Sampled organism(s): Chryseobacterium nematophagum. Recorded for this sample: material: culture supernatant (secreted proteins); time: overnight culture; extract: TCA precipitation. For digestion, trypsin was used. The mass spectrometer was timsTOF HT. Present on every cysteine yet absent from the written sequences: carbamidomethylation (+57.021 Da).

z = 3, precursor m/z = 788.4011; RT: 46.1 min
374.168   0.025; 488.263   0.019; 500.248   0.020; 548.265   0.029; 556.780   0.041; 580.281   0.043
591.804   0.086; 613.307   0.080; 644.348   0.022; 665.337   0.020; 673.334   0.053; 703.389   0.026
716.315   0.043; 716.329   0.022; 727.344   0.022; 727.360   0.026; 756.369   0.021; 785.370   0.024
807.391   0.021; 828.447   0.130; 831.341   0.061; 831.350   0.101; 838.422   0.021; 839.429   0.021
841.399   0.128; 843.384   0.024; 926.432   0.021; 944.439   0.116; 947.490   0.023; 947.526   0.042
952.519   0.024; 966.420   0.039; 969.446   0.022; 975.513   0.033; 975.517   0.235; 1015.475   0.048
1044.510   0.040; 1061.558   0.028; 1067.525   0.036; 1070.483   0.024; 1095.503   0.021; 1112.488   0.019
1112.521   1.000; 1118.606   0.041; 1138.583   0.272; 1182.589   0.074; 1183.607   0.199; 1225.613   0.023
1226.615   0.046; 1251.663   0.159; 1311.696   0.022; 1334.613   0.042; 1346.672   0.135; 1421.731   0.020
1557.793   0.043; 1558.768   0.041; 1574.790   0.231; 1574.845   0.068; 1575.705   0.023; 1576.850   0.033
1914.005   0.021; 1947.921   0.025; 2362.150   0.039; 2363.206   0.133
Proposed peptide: ALDKGITEFYLPAIDSESHEK (prob. 99%)
Formula: C106H163N25O36 | Theoretical neutral mass: 2362.1693 Da | Mass error: +5.2 ppm | Bond coverage: 10 of 20 | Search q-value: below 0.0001 | Protein: TatD family deoxyribonuclease (D1632_14710, A0A3M7L7U0) | Location: 24-44 | Taxon: Chryseobacterium nematophagum | Precursor neutral mass: 2362.181 Da | Stretches of unproven order: A1-E8, S16-E17, S18-H19, E20-K21
Assignments: y4 = 500.25, y6 = 716.32, y7 = 831.35, y8 = 944.44, y9 = 1015.48, y10 = 1112.52, y11 = 1225.61, y11++ = 613.31, b8 = 828.45, b9 = 975.51, b9++ = 488.26, b10 = 1138.58, b11 = 1251.66, b19++ = 1044.51, y8-H2O = 926.43, y10-NH3 = 1095.50, a9 = 947.53